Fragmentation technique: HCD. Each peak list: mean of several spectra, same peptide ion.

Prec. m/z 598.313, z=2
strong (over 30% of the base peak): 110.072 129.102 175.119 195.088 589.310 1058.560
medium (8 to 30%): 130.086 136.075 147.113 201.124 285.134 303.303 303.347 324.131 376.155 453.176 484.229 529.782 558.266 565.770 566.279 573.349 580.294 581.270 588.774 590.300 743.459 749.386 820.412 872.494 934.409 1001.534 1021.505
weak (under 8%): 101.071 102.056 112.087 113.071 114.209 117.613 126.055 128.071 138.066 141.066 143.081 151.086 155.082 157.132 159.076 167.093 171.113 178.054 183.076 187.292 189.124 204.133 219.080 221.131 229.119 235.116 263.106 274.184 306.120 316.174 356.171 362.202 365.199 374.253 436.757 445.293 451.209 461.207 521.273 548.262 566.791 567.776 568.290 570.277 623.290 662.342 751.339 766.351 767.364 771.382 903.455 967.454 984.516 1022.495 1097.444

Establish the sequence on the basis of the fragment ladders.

A neutral mass of 1194.611 Da follows from the precursor at m/z 598.313 with charge 2+.

Starting from water plus a proton (19.018), the y series reads from the C-terminus:
y1 175.119: +156.101 = R
y3 374.253: +199.134 = a gap that fits A + K (order open)
y4 445.293: +71.040 = A
y5 573.349: +128.056 = Q
y7 743.459: +170.110 = a gap that fits A + V, or G + L/I (order open)
y8 872.494: +129.035 = E
y9 1001.534: +129.040 = E
y10 1058.560: +57.026 = G
Gap from the last y ion to MH+: 137.06 = H

b series, N-terminal residue first, counted from a proton (1.007):
b2 195.088: +194.081 = a gap that fits G + H (order open)
b3 324.131: +129.043 = E
b4 453.176: +129.045 = E
b6 623.290: +170.114 = a gap that fits A + V, or G + L/I (order open)
b7 751.339: +128.049 = Q
b ion 1021.505: +270.166 = an unassigned stretch
Delta (MH+ - H2O - last b): 156.10 = R

Putting the steps together: HGEE[170.114]QA[199.134]R. This is not a full sequence.

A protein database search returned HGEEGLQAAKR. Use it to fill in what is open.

The gap of 170.114 is GL, calculated 170.106.
The gap of 199.134 is AK, calculated 199.132.
Peptide mass: 1194.611 Da (calculated).

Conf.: 99%
Assignments:
175.119  y1
374.253  y3
445.293  y4
573.349  y5
743.459  y7
872.494  y8
436.757  y8^2+
1001.534  y9
1058.560  y10
529.782  y10^2+
195.088  b2
324.131  b3
453.176  b4
623.290  b6
751.339  b7
1021.505  b10
984.516  y9-NH3
521.273  y10-NH3^2+
306.120  b3-H2O
167.093  a2
589.310  p-H2O^2+
143.081  int(AA)
171.113  int(GL)
101.071  Imm-Q
102.056  Imm-E
110.072  Imm-H
112.087  Imm-R-NH3
1022.495  b10 13C